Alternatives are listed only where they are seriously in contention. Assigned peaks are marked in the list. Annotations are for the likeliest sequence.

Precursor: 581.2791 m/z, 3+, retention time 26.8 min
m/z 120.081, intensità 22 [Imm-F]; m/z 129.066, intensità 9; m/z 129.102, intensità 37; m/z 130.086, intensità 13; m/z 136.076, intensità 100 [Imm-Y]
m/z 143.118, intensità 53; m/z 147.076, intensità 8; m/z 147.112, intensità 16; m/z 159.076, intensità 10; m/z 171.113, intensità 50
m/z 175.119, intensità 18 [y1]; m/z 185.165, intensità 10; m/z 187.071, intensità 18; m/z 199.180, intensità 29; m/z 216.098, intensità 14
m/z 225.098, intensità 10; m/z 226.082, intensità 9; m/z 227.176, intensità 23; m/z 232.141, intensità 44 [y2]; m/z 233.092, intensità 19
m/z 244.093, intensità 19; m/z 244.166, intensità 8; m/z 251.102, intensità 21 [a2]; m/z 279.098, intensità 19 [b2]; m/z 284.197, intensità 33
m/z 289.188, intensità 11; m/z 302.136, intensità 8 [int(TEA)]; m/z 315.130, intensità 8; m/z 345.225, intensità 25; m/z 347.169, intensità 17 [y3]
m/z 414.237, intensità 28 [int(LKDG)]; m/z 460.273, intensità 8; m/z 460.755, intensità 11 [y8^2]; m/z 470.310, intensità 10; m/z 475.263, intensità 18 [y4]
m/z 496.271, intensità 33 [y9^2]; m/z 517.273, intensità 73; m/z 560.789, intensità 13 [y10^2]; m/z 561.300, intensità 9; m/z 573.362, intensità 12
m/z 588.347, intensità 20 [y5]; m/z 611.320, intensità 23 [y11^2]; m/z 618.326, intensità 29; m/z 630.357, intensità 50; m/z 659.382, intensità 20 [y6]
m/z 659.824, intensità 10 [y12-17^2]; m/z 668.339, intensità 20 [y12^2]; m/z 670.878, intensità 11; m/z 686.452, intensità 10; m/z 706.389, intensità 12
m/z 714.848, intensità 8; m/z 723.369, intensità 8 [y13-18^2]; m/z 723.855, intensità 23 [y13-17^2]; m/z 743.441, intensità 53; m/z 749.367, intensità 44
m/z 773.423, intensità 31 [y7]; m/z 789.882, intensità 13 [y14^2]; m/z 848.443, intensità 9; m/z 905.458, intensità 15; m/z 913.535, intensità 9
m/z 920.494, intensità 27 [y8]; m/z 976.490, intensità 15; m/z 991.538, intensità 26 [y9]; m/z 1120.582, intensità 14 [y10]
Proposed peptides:
1. YDQNTEAFNALKDGR [almost certain]
Explained intensity: 42%; Protein match: ABC transporter, substrate-binding protein, family 3 (ANACAC_02902, B0MHE0); Residues the ladder does not order: none

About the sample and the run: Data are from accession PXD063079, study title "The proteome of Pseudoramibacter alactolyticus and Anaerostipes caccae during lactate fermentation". Species in the dataset: Anaerostipes caccae and Pseudoramibacter alactolyticus. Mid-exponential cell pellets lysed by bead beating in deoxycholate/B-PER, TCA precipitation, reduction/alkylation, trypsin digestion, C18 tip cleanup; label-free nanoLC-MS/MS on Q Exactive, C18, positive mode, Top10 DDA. Sample conditions: material: cells; time: mid-exponential phase. Enzyme: trypsin. The instrument in this experiment was Q Exactive; ions were fragmented by HCD.